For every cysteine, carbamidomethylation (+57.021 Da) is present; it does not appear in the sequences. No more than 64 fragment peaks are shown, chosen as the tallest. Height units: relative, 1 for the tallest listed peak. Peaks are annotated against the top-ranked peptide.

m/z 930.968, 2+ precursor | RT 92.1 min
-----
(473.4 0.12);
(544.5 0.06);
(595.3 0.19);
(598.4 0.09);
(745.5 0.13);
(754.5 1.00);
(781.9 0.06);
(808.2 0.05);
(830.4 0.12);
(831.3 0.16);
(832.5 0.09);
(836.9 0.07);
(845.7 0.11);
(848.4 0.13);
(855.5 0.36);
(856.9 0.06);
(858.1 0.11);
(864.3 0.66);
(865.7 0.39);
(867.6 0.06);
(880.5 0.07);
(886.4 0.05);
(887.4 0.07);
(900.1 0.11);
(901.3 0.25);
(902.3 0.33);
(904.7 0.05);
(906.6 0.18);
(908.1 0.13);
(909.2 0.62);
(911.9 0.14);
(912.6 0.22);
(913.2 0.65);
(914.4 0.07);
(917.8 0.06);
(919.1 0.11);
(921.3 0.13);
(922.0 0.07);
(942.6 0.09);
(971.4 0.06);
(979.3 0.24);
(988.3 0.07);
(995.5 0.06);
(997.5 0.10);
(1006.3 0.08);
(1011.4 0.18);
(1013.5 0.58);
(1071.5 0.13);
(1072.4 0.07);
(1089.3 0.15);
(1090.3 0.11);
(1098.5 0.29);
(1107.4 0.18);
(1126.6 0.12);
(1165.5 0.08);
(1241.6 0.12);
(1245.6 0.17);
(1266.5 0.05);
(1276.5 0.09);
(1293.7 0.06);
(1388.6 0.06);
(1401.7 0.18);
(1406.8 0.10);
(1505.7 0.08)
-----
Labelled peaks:
473.4 → y4
544.5 → y5
754.5 → y7
855.5 → y8
942.6 → y9
1013.5 → y10
1126.6 → y11
1241.6 → y12
1401.7 → y13
865.7 → y16²⁺
848.4 → b7
1107.4 → b10
1388.6 → b13
995.5 → y10-H2O
830.4 → b7-H2O
831.3 → b7-NH3
901.3 → b8-H2O
988.3 → b9-H2O
922.0 → p-H2O²⁺
832.5 → b7-NH3 iso1
Call: MNTLCDIASTPLANIAR [confident]
Modified residues: only the fixed ones
Calculated monoisotopic mass: 1859.9234 Da
Cleavages seen: 10 of 16
From protein: Probable ATP-dependent RNA helicase DHR1 (ECM16, Q04217)
Organism: Saccharomyces cerevisiae
Residues the ladder does not order: N2-L4, P11-L12, N14-R17

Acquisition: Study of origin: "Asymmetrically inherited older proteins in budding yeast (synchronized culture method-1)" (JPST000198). organism=Saccharomyces cerevisiae. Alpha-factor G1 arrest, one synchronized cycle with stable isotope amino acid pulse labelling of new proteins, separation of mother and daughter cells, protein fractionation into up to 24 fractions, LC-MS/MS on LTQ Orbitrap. Proteolysis: trypsin. Mass spectrometer: LTQ Orbitrap. Fragments were measured at unit resolution, so match them within 0.5 m/z.